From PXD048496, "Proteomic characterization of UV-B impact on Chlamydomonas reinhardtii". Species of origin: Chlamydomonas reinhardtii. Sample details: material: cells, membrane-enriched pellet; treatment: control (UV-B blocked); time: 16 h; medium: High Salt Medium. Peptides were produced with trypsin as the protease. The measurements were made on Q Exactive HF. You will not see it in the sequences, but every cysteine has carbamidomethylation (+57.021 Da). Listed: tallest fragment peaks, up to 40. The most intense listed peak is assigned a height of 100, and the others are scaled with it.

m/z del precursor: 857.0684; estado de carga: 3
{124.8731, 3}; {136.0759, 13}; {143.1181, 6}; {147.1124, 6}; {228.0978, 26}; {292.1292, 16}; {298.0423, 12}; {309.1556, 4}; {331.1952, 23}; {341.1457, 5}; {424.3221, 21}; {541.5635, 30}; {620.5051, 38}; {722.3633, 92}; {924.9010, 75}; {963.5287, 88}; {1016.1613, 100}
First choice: STGISLYYQM[+15.9949]TDDDLKNFTGQR, 60%; alternatively none of these, 40%
Measured neutral mass: 2568.183 Da
Fragment matches:
m/z 963.5287: y8
m/z 722.3633: b7
m/z 228.0978: b3-H2O
m/z 136.0759: Imm-Y